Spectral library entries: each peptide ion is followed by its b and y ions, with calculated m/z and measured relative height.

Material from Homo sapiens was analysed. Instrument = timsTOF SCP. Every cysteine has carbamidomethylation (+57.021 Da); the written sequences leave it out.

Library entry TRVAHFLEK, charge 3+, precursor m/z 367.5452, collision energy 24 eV
276.155 86.8 = y2 | 283.164 92.6 = b5++ | 357.224 55.4 = b3 | 372.706 7.4 = y6++ | 389.239 33.1 = y3 |
428.262 85.9 = b4 | 536.308 54.5 = y4 | 565.320 100.0 = b5 | 712.389 73.5 = b6

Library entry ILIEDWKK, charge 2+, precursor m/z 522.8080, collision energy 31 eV
227.175 14.5 = b2 | 275.208 11.3 = y2 | 340.259 8.4 = b3 | 461.287 44.7 = y3 | 576.314 47.5 = y4 |
584.329 22.3 = b5 | 705.357 56.4 = y5 | 818.441 100.0 = y6 | 931.525 51.9 = y7

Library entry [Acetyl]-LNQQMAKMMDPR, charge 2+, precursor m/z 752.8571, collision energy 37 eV
272.172 99.4 = y2 | 526.262 13.7 = b4 | 657.302 55.6 = b5 | 728.340 44.4 = b6 | 777.375 64.1 = y6 |
848.412 62.1 = y7 | 1118.516 100.0 = b9

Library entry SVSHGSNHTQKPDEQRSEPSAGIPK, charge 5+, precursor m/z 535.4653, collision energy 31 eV
244.166 73.6 = y2 | 357.250 53.6 = y3 | 411.199 70.7 = b4 | 414.271 57.1 = y4 | 485.308 51.4 = y5 |
521.288 65.0 = y10++ | 555.252 42.8 = b6 | 572.340 89.3 = y6 | 582.281 68.6 = b11++ | 585.317 91.4 = y11++ |
669.295 47.1 = b7 | 669.393 46.4 = y7 | 688.321 47.1 = b13++ | 707.352 72.1 = y13++ | 755.878 100.0 = y14++ |
806.354 36.4 = b8 | 819.926 46.4 = y15++ | 894.922 77.9 = b16++ | 907.402 47.9 = b9 | 1002.960 78.6 = b18++

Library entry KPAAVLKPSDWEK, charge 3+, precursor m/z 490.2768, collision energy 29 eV
368.229 44.4 = b4 | 381.177 96.6 = y6++ | 445.224 66.2 = y7++ | 462.235 35.3 = y3 | 467.298 29.5 = b5 |
577.262 24.6 = y4 | 580.382 40.6 = b6 | 586.819 44.0 = y10++ | 597.338 38.6 = b11++ | 622.338 60.9 = y11++ |
664.294 40.6 = y5 | 670.864 9.7 = y12++ | 708.477 40.6 = b7 | 761.346 100.0 = y6 | 889.441 33.8 = y7 |
1002.525 38.6 = y8 | 1101.594 22.7 = y9 | 1172.631 26.6 = y10

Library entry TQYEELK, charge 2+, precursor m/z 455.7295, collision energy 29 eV
230.114 29.5 = b2 | 260.197 27.0 = y2 | 389.239 25.9 = y3 | 518.282 36.6 = y4 | 522.219 22.4 = b4 |
681.345 100.0 = y5 | 809.404 36.9 = y6

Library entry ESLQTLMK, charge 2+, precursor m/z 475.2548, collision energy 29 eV
278.153 63.6 = y2 | 330.166 37.0 = b3 | 391.237 36.4 = y3 | 458.225 34.8 = b4 | 492.285 89.7 = y4 |
620.344 100.0 = y5 | 733.428 46.7 = y6 | 820.460 60.9 = y7

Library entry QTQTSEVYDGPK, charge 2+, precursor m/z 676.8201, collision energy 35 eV
230.114 100.0 = b2 | 301.187 73.6 = y3 | 416.214 39.2 = y4 | 459.220 62.4 = b4 | 579.277 53.6 = y5 |
678.346 95.2 = y6 | 774.363 23.2 = b7 | 807.388 8.0 = y7 | 894.420 50.4 = y8 | 995.468 63.2 = y9

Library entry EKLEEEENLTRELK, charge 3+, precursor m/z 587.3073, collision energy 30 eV
260.197 100.0 = y2 | 371.229 43.4 = b3 | 437.261 76.9 = y7++ | 500.271 37.1 = b4 | 545.341 67.1 = y4 |
566.304 46.1 = y9++ | 630.825 72.0 = y10++ | 646.388 64.4 = y5 | 695.346 51.0 = y11++ | 750.862 55.2 = b12++ |
751.888 99.3 = y12++ | 873.515 21.0 = y7 | 887.399 51.8 = b7 | 1002.558 46.9 = y8

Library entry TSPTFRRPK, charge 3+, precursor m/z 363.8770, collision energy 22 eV
244.166 9.5 = y2 | 352.222 14.9 = y5++ | 387.187 14.3 = b4 | 400.267 13.9 = y3 | 402.746 18.4 = y6++ |
451.272 100.0 = y7++ | 494.788 40.0 = y8++ | 804.484 3.5 = y6